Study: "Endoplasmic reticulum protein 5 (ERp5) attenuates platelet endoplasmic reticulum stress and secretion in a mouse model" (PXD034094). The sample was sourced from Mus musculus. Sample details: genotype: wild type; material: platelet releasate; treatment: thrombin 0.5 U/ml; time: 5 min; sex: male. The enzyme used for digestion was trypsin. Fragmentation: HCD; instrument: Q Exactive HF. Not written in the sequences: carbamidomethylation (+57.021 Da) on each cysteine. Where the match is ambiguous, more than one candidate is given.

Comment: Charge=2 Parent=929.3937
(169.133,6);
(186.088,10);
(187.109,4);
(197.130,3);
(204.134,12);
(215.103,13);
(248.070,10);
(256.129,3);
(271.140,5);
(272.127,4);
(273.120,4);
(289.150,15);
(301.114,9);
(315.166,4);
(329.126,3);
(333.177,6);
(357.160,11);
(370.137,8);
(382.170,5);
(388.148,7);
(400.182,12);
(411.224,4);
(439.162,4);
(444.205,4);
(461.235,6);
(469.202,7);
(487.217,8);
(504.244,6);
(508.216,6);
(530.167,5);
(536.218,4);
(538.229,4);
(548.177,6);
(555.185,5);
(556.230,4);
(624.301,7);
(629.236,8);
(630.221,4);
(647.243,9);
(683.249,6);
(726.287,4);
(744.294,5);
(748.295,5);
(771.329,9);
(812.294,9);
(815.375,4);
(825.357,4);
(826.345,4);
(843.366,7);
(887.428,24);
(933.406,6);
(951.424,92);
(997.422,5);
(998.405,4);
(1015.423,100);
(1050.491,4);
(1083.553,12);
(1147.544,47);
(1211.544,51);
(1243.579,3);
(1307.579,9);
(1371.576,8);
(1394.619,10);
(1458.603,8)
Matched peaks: {"204.134": "y2 +GK", "333.177": "y3 +E", "461.235": "y4 +Q", "624.301": "y5 +Y", "771.329": "y6 +M[Oxidation]", "1015.423": "y8 +PM[Oxidation]", "508.216": "y8(2+)", "1211.544": "y10 +PV", "1371.576": "y11 +C", "1458.603": "y12 +S", "215.103": "b2 +VD", "272.127": "b3 +G", "400.182": "b4 +Q", "487.217": "b5 +S", "647.243": "b6 +C", "744.294": "b7 +P", "843.366": "b8 +V", "315.166": "y3-18", "444.205": "y4-17", "951.424": "y8-64", "997.422": "y8-18", "998.405": "y8-17", "1050.491": "y9-64", "1147.544": "y10-64", "1307.579": "y11-64", "382.170": "b4-18", "469.202": "b5-18", "629.236": "b6-18", "630.221": "b6-17", "726.287": "b7-18", "825.357": "b8-18", "826.345": "b8-17", "187.109": "a2", "815.375": "a8", "169.133": "int PV-28", "186.088": "int GQ", "197.130": "int PV", "248.070": "int SC", "273.120": "int GQS", "301.114": "int DGQ", "357.160": "int CPV", "388.148": "int DGQS", "439.162": "int M[Oxidation]YQ", "683.249": "int PM[Oxidation]M[Oxidation]YQ", "812.294": "int PM[Oxidation]M[Oxidation]YQE"}
Call: VDGQSCPVPM[Oxidation]M[Oxidation]YQEGK
Probability correct: 99%
Could also be: n/a
Monoisotopic mass: 1856.7743 Da
Error: -0.8 ppm
Bond coverage: 12 of 15
Residues whose order the peaks leave open: V1-D2, P9-M10, G15-K16